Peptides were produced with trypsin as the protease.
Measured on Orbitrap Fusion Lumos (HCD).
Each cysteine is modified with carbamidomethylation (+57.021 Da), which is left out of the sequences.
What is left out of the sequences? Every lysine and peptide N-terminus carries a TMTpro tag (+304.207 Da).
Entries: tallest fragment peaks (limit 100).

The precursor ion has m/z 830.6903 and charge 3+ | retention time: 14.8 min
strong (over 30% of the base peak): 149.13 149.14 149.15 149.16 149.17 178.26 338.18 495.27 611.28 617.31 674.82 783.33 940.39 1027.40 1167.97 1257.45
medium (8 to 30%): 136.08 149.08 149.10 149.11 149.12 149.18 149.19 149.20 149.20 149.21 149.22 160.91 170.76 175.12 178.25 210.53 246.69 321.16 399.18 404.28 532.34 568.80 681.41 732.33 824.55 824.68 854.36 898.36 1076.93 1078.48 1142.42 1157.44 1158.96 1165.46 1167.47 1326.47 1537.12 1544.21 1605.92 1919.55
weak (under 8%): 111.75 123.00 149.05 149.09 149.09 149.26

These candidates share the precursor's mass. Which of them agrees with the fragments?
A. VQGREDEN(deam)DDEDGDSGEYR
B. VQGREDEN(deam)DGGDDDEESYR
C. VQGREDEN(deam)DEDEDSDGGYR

It's A: VQGREDEN(deam)DDEDGDSGEYR.

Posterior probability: 0.99
Peak labels: 136.08: imm. Y | 175.12: y1 | 321.16: y2-NH3 | 338.18: y2 | 404.28: b1 | 495.27: b6++ | 532.34: b2 | 611.28: y5 | 617.31: b8++ | 674.82: b9++ | 732.33: b10++ | 783.33: y7 | 824.68: parent-H2O+++ | 854.36: b12++ | 898.36: y8 | 940.39: b14++ | 1027.40: y9 | 1076.93: b17++ | 1142.42: y10 | 1257.45: y11